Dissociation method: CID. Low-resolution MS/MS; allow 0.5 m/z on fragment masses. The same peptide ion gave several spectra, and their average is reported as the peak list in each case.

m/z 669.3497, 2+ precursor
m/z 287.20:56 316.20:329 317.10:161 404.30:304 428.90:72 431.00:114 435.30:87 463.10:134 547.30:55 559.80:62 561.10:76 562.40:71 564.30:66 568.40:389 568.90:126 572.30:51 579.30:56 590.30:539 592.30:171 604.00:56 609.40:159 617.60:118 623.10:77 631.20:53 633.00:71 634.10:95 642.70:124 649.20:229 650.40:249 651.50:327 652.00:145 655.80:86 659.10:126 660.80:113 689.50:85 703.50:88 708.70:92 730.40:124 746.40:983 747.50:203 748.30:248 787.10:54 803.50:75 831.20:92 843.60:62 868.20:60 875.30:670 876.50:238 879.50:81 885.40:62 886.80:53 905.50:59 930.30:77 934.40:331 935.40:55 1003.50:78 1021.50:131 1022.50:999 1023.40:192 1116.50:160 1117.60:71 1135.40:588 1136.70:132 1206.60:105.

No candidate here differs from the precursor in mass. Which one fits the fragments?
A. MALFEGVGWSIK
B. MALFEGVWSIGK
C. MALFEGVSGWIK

Final answer: B, MALFEGVWSIGK.

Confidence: 99%
Fragment ions:
| m/z | ion |
|---|---|
| 1022.50 | y9 |
| 746.40 | y7 |
| 875.30 | y8 |
| 1135.40 | y10 |
| 590.30 | y5 |
| 568.40 | y10(2+) |
| 934.40 | b8 |
| 316.20 | b3 |
| 404.30 | y4 |
| 748.30 | b7 |
| 649.20 | b6 |
| 747.50 | y7 iso1 |
| 1023.40 | y9 iso1 |
| 592.30 | b5 |
| 1116.50 | b10-H2O |
| 463.10 | b4 |
| 1021.50 | b9 |
| 730.40 | b7-H2O |
| 1206.60 | y11 |
| 435.30 | a4 |
| 689.50 | y6 |
| 1003.50 | b9-H2O |
| 564.30 | a5 |
| 604.00 | y11(2+) |
| 935.40 | b8 iso1 |
| 631.20 | b6-H2O |
| 572.30 | y5-H2O |